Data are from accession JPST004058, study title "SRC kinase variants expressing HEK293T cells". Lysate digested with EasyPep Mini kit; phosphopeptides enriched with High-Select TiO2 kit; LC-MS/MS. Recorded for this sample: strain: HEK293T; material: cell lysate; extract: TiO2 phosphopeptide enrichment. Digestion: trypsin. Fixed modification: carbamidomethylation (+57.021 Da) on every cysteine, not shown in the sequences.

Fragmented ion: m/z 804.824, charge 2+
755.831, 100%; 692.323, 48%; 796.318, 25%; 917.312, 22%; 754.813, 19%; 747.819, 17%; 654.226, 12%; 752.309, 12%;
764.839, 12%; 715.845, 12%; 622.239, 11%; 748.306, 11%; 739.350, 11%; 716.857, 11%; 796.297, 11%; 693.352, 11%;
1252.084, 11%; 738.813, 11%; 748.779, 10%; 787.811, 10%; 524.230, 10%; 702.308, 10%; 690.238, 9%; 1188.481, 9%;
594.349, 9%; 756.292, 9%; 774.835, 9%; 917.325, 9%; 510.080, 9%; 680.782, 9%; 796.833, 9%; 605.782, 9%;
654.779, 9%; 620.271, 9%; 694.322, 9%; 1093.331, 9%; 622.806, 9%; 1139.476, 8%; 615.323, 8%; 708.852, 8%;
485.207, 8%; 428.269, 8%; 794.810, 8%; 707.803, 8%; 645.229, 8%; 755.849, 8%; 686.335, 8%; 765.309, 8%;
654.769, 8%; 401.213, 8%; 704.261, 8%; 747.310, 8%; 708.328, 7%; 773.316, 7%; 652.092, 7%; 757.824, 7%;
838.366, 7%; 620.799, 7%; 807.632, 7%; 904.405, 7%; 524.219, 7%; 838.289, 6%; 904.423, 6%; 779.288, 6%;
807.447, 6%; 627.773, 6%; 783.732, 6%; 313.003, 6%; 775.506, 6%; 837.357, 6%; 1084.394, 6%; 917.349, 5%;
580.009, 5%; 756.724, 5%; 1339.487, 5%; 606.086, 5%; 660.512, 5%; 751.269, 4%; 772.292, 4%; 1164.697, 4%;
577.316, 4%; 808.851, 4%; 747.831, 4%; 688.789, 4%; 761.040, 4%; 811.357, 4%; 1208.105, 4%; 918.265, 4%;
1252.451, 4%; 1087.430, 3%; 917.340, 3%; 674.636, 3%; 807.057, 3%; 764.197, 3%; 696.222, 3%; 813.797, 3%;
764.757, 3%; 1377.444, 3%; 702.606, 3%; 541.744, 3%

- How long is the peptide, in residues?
  The peptide has 12 residues.

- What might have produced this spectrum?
  DRHDT(+79.97)PDPS(+79.97)PRR
Conf.: 0.99
Runners-up: none close

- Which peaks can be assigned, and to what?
  428.269 is y3, 692.323 is y5, 904.405 is y7, 747.310 is y11^2+, 524.219 is b4, 917.312 is b7, 594.349 is y5-H3PO4, 620.271 is y10-H3PO4^2+, 755.831 is parent-H3PO4^2+, 796.297 is parent-NH3^2+

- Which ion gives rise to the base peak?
  m/z 755.831: parent-H3PO4^2+, the whole peptide after loss of phosphoric acid.

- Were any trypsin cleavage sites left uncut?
  2 left uncut: after R2 and R11.